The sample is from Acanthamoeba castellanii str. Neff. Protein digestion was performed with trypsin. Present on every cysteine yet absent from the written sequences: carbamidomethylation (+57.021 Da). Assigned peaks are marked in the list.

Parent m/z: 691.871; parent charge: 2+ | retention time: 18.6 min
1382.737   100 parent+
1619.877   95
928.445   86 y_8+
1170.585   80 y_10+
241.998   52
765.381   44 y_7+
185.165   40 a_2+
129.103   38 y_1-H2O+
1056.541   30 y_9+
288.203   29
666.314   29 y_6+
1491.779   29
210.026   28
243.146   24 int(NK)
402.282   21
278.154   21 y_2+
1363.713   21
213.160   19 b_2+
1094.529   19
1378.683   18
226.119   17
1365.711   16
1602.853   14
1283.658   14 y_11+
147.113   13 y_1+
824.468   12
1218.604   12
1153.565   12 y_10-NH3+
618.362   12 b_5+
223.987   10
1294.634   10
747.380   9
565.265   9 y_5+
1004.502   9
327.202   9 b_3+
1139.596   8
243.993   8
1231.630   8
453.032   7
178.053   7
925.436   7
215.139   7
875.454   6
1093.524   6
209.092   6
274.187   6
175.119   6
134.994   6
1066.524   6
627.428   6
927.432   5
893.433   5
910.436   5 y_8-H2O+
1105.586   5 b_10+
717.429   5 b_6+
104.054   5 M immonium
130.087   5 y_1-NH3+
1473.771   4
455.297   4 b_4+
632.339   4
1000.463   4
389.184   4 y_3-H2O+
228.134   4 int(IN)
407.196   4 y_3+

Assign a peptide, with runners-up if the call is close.
VINKYVTSAEMK [very strong]

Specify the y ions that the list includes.
y1, y2, y3, y5, y6, y7, y8, y9, y10 and y11.